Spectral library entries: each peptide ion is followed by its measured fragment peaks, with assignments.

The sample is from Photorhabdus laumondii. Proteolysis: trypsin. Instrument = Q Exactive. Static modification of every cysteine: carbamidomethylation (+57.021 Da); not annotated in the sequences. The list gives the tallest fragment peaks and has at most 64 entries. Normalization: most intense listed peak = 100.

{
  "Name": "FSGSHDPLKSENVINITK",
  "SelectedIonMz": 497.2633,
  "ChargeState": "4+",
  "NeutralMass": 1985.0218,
  "peaks": [[248.161, 100, "y2"], [588.373, 96, "y5"], [475.289, 91, "y4"], [484.179, 86], [613.659, 76, "y17³⁺"], [207.113, 71, "a2"], [147.113, 68, "y1"], [678.402, 53, "y12²⁺"], [1017.558, 45, "y9"], [235.109, 41, "b2"], [228.134, 40, "IN internal"], [211.145, 37, "PL internal"], [397.146, 35, "GSHD internal"], [694.315, 34], [324.229, 33], [801.485, 33, "y7"], [650.301, 32, "b12²⁺"], [253.093, 29, "HD internal"], [632.363, 29], [573.331, 28, "y10²⁺"], [162.092, 28], [183.149, 27, "PL-CO internal"], [465.260, 27], [334.188, 26], [587.293, 25], [200.140, 24, "IN-CO internal"], [230.150, 23, "y2-H2O"], [584.648, 23, "y16³⁺"], [687.443, 23, "y6"], [361.245, 23, "y3"], [536.632, 22, "y14³⁺"], [631.243, 21, "b6"], [841.385, 21, "b8"], [739.867, 20], [607.988, 19], [699.836, 19, "b13²⁺"], [612.303, 19], [369.222, 18], [362.181, 18], [316.129, 18, "b6²⁺"], [186.124, 18], [735.912, 17, "y13²⁺"], [685.839, 17], [217.082, 17, "SE internal"], [369.147, 16, "SGSH internal"], [175.119, 16], [702.418, 16], [641.792, 15, "b12-NH3²⁺"], [400.162, 15], [341.159, 15], [267.116, 15], [626.301, 14], [930.527, 14, "y8"], [700.354, 14], [187.144, 14], [699.410, 14], [458.267, 14, "LKSE internal"], [331.126, 14, "SEN internal"], [466.168, 14], [1145.655, 14, "y10"], [189.087, 14, "SE-CO internal"], [409.283, 13], [519.749, 13], [795.425, 12]]
}
Reliability: confident, 99%

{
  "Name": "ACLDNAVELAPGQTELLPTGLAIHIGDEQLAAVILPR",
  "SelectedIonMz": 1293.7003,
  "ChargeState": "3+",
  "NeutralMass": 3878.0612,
  "peaks": [[1411.797, 100, "y27²⁺"], [2084.204, 36, "y20"], [1447.317, 30, "y28²⁺"], [1042.606, 23, "y20²⁺"], [1618.418, 18, "y31²⁺ iso1"], [1281.720, 17, "y12"], [645.266, 16, "b6"], [1531.861, 16, "y14"], [739.393, 16], [1568.385, 15, "y30²⁺"], [1057.498, 13, "b10"], [1363.770, 12, "y26²⁺ iso1"], [1413.785, 12], [1232.632, 12], [1503.861, 12, "y29²⁺"], [628.238, 11, "b6-NH3"], [272.172, 10, "y2"], [986.463, 10, "b9"], [1109.672, 10, "y10"], [727.308, 9, "b7-NH3"], [1822.957, 9], [1394.803, 9, "y13"], [626.314, 9, "PGQTEL internal"], [1617.920, 8, "y31²⁺"], [1331.706, 8], [873.376, 8, "b8"], [744.335, 8, "b7"], [385.255, 7, "y3"], [1559.876, 7, "y30-NH3²⁺"], [1151.609, 7], [1715.978, 7, "y16"], [1575.818, 7], [856.353, 7, "b8-NH3"], [2087.158, 7], [646.261, 6, "b6 iso1"], [460.188, 6, "b4"], [1250.679, 6], [810.439, 6], [1040.477, 6, "b10-NH3"], [1099.141, 6, "y21²⁺"], [557.204, 6, "b5-NH3"], [969.441, 6, "b9-NH3"], [1653.932, 6], [1444.790, 6], [574.226, 6, "b5"], [1270.738, 5, "y24²⁺"], [1775.932, 5], [1645.943, 5, "y15 iso1"], [1438.812, 5, "y28-NH3²⁺"], [456.283, 5], [1644.963, 5, "y15"], [1363.279, 5, "y26²⁺"], [663.313, 5], [407.106, 5], [2020.010, 5], [498.342, 5, "y4"], [2019.035, 5], [2197.284, 5, "y21"], [1541.873, 4], [513.227, 4, "PGQTE internal"], [958.439, 4], [1285.686, 4], [283.140, 4, "PGQ internal"], [1718.815, 4]]
}
Reliability: confident, 99%

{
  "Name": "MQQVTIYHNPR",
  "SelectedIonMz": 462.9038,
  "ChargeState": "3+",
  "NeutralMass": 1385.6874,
  "peaks": [[104.053, 100, "immonium M"], [686.337, 62, "y5"], [900.469, 45, "y7"], [523.274, 44, "y4"], [149.074, 39], [136.076, 32, "immonium Y"], [555.792, 29, "y9-NH3²⁺"], [340.709, 28], [386.215, 27, "y3"], [496.251, 26], [619.821, 24, "y10-NH3²⁺"], [260.106, 22, "b2"], [200.140, 22, "QV-CO internal"], [110.072, 21, "immonium H"], [272.172, 21, "y2"], [555.297, 20, "y9-H2O²⁺"], [450.738, 20, "y7²⁺"], [799.422, 20, "y6"], [343.672, 20, "y5²⁺"], [147.113, 17], [129.103, 17], [533.268, 15], [101.072, 14, "immonium Q"], [175.119, 13, "y1"], [500.273, 13, "y8²⁺"], [609.337, 13], [262.140, 13, "y4²⁺"], [619.326, 13, "y10-H2O²⁺"], [243.080, 13, "b2-NH3"], [240.098, 13], [187.144, 12, "TI-CO internal"], [453.737, 12], [130.086, 12], [999.538, 11, "y8"], [183.113, 11, "VT-H2O internal"], [422.204, 10], [120.081, 10], [564.313, 10], [311.172, 10], [303.178, 9], [400.215, 9, "y6²⁺"], [102.056, 9], [182.129, 8], [662.308, 8], [413.221, 8], [228.134, 8, "QV internal"], [248.629, 7], [129.066, 7], [680.411, 7], [759.363, 7], [440.213, 7], [235.145, 6], [312.154, 6], [257.124, 6, "QQ internal"], [201.124, 6, "VT internal"], [388.164, 6, "b3"], [611.309, 5], [432.219, 5], [239.113, 5], [610.812, 5], [339.165, 5], [535.295, 5], [215.140, 5, "TI internal"], [210.123, 5]]
}
Reliability: confident, 99%

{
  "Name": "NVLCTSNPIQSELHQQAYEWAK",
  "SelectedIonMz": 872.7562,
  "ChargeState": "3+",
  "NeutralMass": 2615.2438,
  "peaks": [[186.124, 100, "a2"], [214.119, 71, "b2"], [942.520, 60], [914.457, 53, "y15²⁺"], [1202.583, 44, "y20²⁺ iso1"], [1268.698, 39], [1071.565, 36], [327.203, 30, "b3"], [551.331, 29], [1065.519, 28, "y18²⁺"], [1145.533, 28, "y19²⁺"], [1202.081, 20, "y20²⁺"], [1160.549, 17, "y9"], [1014.994, 17, "y17²⁺"], [1489.709, 15, "y12"], [404.230, 15, "y3"], [971.477, 12, "y16²⁺"], [274.122, 12, "LC internal"], [1023.490, 12, "y8"], [201.087, 10], [218.150, 10, "y2"], [1137.027, 9, "y19-NH3²⁺"], [1316.646, 9], [1617.763, 9, "y13"], [1827.904, 9, "y15"], [1273.636, 9, "y10"], [525.233, 9], [634.852, 8], [1053.551, 8], [767.383, 8], [696.333, 8, "y5"], [407.156, 8], [533.266, 8], [1006.477, 7], [895.430, 7, "y7"], [278.114, 7], [339.203, 7, "PIQ internal"], [524.247, 6], [863.916, 6], [809.385, 6, "y13²⁺"], [655.286, 6], [656.274, 6], [1431.686, 6], [1430.689, 6], [800.877, 6, "y13-NH3²⁺"], [317.219, 6], [673.299, 6], [229.094, 5], [606.762, 5], [463.160, 5, "CTSN internal"], [698.406, 5], [1193.562, 5, "y20-NH3²⁺"], [745.358, 5, "y12²⁺"], [228.135, 5], [262.086, 5, "CT internal"], [1600.758, 5], [1402.674, 5, "y11"], [284.160, 5], [743.895, 5], [1339.743, 5], [1343.565, 5], [1113.443, 5], [1601.741, 4], [1212.517, 4]]
}
Reliability: confident, 99%

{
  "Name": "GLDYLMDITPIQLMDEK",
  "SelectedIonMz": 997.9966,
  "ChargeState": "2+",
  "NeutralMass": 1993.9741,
  "peaks": [[973.503, 100, "y8"], [1074.552, 77, "y9"], [286.140, 68, "b3"], [1433.705, 59, "y12"], [1302.664, 50, "y11"], [449.204, 42, "b4"], [421.209, 30, "a4"], [562.289, 27, "b5"], [1187.637, 26, "y10"], [534.294, 26, "a5"], [635.307, 25, "y5"], [392.182, 22, "LDY internal"], [763.364, 22, "y6"], [522.224, 19, "y4"], [279.098, 18, "DY internal"], [171.113, 18, "b2"], [339.203, 17, "PIQ internal"], [277.155, 17, "YL internal"], [251.103, 17, "DY-CO internal"], [1546.789, 15, "y13"], [391.183, 15, "y3"], [698.356, 14, "PIQLMD internal"], [249.160, 14, "YL-CO internal"], [517.268, 13], [143.118, 13, "a2"], [354.203, 13], [746.341, 12, "y6-NH3"], [799.402, 12], [399.224, 11], [808.355, 11, "b7"], [452.287, 11, "PIQL internal"], [360.159, 10, "LMD internal"], [276.156, 10, "y2"], [693.329, 9, "b6"], [553.337, 7], [580.245, 7], [1030.524, 7], [460.245, 7], [258.145, 7, "a3"], [1085.556, 7], [404.183, 7], [417.181, 6], [147.113, 6, "y1"], [827.396, 6], [921.441, 6, "b8"], [912.486, 6], [487.216, 6], [1023.482, 6], [745.352, 6, "y6-H2O"], [583.331, 6, "PIQLM internal"], [665.334, 6, "a6"], [347.161, 5], [516.284, 5], [489.272, 5], [1057.530, 5, "y9-NH3"], [928.455, 5], [876.440, 5], [956.487, 5], [677.321, 4], [289.155, 4], [790.350, 4, "b7-H2O"], [229.119, 4, "LD internal"], [440.253, 4, "TPIQ internal"], [648.307, 4]]
}
Reliability: confident, 99%

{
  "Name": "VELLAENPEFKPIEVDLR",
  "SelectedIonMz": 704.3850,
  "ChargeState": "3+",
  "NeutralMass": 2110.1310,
  "peaks": [[229.119, 100, "b2"], [841.478, 74, "y7"], [288.203, 69, "y2"], [201.124, 55, "a2"], [828.933, 43, "y14²⁺"], [626.330, 33], [342.203, 33, "b3"], [671.873, 32, "y11²⁺"], [1042.522, 31], [220.093, 30], [885.477, 28, "y15²⁺"], [942.518, 27, "y16²⁺ iso1"], [1342.741, 24, "y11"], [942.018, 21, "y16²⁺"], [739.415, 21], [513.246, 18], [728.893, 16, "y12²⁺"], [203.066, 16], [969.572, 15, "y8"], [793.417, 14, "y13²⁺"], [199.181, 14, "LL-CO internal"], [1116.642, 11, "y9"], [227.176, 10, "LL internal"], [1189.589, 9], [502.272, 8, "PEFK internal"], [175.119, 8, "y1"], [235.108, 7], [374.171, 7, "PEF internal"], [276.171, 7, "FK internal"], [315.131, 7, "AEN internal"], [598.337, 6], [215.139, 6, "EL-CO internal"], [201.088, 6, "AE internal"], [243.134, 6, "EL internal"], [227.103, 6, "PE internal"], [826.449, 6], [1369.670, 5], [631.343, 5, "y5"], [1258.608, 5], [364.233, 5], [1456.786, 5, "y12"], [1006.540, 5, "y17²⁺"], [1024.528, 4], [1055.539, 4], [341.145, 4, "ENP internal"], [185.129, 4, "LA internal"], [244.093, 4, "EN internal"], [521.764, 4], [1245.691, 4, "y10"], [485.243, 4], [1276.621, 4], [298.212, 4, "LLA internal"], [314.171, 4, "LAE internal"], [183.113, 4], [251.151, 4], [784.903, 4, "y13-NH3²⁺"], [367.160, 4], [304.113, 4], [872.458, 4], [780.421, 4], [338.208, 4], [830.422, 4], [808.435, 3], [720.381, 3, "y12-NH3²⁺"]]
}
Reliability: confident, 99%